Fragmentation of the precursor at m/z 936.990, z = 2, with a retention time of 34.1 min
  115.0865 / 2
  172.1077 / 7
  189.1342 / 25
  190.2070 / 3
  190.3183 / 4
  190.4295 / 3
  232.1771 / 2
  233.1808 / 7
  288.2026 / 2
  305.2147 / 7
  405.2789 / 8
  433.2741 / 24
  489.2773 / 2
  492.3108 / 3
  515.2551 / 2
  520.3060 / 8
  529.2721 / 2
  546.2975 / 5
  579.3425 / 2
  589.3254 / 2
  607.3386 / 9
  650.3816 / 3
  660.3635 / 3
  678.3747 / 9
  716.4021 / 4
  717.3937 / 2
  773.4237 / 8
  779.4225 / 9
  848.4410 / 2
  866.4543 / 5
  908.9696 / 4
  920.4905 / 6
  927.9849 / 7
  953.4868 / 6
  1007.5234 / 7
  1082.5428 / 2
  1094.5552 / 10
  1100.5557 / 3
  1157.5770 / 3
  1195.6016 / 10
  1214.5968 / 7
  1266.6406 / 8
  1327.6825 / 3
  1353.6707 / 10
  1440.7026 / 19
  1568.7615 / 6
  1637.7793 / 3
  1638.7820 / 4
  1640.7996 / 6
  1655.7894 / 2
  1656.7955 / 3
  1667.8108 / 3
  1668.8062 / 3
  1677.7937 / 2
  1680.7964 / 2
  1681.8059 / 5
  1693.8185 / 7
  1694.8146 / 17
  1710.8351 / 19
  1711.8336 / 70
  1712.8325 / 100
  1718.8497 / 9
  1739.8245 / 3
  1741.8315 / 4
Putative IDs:
- [TMTpro]-QSSATSSFGGLGGGSVR[Methyl], 90%
Modified residues: a TMTpro tag on the N-terminus and methylation on R17; Intensity explained: 48%; Measured neutral mass: 1871.965 Da
Ions assigned:
y1-NH3 172.1077
y1 189.1342
y2 288.2026
intact tag 305.2147
a1 405.2789
b1 433.2741
y5 489.2773
a2 492.3108
b2 520.3060
y6-NH3 529.2721
y6 546.2975
a3 579.3425
b3-H2O 589.3254
b3 607.3386
a4 650.3816
b4-H2O 660.3635
b4 678.3747
y8 716.4021
y9 773.4237
b5 779.4225
b6-H2O 848.4410
b6 866.4543
y10 920.4905
precursor-H2O 2+ 927.9849
b7 953.4868
y11 1007.5234
b8-H2O 1082.5428
y12 1094.5552
b8 1100.5557
b9 1157.5770
y13 1195.6016
b10 1214.5968
y14 1266.6406
b11 1327.6825
y15 1353.6707
y16 1440.7026
b15-NH3 1568.7615
b16-NH3 1667.8108
b16-NH3 isotope 1668.8062

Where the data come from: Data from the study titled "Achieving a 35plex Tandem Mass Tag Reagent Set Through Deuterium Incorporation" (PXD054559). The sample was taken from Homo sapiens. Sample details: material: cells. For digestion, trypsin was used. Fragmentation was carried out by HCD.